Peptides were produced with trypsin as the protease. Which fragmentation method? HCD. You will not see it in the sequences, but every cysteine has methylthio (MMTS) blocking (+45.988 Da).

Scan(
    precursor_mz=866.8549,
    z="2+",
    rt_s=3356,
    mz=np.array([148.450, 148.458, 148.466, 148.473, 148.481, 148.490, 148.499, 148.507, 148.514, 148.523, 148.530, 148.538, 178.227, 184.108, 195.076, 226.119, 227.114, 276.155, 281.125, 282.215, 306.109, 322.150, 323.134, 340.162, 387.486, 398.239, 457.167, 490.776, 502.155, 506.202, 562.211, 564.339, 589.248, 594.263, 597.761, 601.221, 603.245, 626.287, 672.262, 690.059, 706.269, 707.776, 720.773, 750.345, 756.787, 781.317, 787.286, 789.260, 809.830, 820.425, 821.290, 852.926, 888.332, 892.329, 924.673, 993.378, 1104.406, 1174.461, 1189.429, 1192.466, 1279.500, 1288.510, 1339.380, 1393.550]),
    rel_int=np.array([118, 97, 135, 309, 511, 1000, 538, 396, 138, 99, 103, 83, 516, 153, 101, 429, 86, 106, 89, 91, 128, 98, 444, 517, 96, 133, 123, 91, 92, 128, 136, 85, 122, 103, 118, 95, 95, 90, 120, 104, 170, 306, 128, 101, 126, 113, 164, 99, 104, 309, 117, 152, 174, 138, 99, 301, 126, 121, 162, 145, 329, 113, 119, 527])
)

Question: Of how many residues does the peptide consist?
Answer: It contains 17 residues.

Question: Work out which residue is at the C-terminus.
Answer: It is serine (S).

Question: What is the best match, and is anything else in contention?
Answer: NPQNSAQTADGSHCAVS (confident)

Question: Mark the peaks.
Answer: 276.16 = y3+, 562.21 = y5+, 706.27 = y7+, 821.29 = y8+, 892.33 = y9+, 993.38 = y10+, 1192.47 = y12+, 1279.50 = y13+, 1393.55 = y14+, 809.83 = y16++, 340.16 = b3+, 1104.41 = y11-NH3+, 1174.46 = y12-H2O+, 195.08 = b2-NH3+, 322.15 = b3-H2O+, 323.13 = b3-NH3+, 594.26 = b6-H2O+, 720.77 = b14-NH3++, 184.11 = a2+, 457.17 = internal HCAV, 626.29 = internal PQNSAQ

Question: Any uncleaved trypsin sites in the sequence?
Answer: It has none.

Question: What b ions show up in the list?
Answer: b3.

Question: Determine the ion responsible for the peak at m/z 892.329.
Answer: That peak, m/z 892.329, is y9+: the last 9 residues (ADGSHCAVS), charge 1+.